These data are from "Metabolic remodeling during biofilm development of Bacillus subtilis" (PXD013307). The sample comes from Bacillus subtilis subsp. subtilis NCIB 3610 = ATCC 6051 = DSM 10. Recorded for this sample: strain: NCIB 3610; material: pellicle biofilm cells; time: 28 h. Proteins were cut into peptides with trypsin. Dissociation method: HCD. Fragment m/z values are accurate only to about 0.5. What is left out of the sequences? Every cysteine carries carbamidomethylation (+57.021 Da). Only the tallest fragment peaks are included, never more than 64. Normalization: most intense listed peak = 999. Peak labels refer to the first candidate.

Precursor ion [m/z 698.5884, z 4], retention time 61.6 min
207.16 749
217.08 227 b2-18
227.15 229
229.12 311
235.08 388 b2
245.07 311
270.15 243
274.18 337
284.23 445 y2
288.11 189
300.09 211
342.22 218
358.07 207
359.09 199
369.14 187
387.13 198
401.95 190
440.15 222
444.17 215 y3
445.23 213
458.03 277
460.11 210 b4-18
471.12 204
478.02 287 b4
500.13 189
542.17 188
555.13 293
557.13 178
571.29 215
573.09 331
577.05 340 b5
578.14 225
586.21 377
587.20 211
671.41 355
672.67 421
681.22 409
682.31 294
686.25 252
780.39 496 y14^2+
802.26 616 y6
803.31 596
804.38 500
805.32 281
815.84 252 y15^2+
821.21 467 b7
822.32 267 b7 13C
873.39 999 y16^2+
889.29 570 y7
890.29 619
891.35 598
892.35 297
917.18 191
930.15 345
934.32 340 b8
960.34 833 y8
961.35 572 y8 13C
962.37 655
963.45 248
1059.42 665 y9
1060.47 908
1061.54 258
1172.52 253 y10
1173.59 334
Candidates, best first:
  SFENVDELIDASEGLIVASPNFCHK (secure, 99%)
Modifications: only the fixed ones
Chemical formula: C122H187N31O42S
Share of listed intensity explained: 37%
Backbone bonds with an ion: 15 of 24
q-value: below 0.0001
Organism: Bacillus subtilis
Residues whose order the peaks leave open: S1-F2, E3-N4, D6-E7, S12-L15, P20-F22, H24-K25